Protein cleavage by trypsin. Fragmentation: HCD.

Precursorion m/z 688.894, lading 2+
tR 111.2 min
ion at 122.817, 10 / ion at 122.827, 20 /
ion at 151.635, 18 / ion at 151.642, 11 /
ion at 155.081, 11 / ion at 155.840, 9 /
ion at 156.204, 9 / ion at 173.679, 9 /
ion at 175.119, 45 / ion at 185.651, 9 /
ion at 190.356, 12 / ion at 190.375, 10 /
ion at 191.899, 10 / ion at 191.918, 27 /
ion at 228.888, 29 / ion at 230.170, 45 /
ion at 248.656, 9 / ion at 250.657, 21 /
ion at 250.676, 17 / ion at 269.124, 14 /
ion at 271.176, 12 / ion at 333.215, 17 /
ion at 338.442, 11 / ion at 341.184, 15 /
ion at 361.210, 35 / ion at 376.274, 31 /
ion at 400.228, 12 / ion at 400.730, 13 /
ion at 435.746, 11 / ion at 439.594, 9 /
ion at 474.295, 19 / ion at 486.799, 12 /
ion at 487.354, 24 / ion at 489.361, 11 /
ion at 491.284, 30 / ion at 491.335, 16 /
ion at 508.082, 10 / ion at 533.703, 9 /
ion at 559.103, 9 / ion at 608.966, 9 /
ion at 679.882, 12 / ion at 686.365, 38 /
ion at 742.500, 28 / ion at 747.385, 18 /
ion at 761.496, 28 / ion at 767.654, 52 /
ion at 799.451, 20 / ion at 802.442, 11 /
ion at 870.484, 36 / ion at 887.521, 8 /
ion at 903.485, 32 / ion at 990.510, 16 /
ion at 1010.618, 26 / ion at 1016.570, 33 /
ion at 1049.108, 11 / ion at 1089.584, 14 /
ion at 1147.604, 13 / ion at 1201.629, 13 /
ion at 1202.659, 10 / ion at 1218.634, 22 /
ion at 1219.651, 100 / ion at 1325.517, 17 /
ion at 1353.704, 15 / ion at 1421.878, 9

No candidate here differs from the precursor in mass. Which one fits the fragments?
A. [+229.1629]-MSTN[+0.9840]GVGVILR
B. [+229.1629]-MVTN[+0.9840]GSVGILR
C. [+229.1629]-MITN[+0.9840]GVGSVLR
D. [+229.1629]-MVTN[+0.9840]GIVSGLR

C ([+229.1629]-MITN[+0.9840]GVGSVLR).

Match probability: 85%
Peaks accounted for: y1 175.119, y8 802.442, y10 1016.570, b1 361.210, b2 474.295, b5 747.385, b7 903.485, b8 990.510, b9 1089.584, b10 1202.659, y2-NH3 271.176, a1 333.215, prec-H2O^2+ 679.882, tag ion 230.170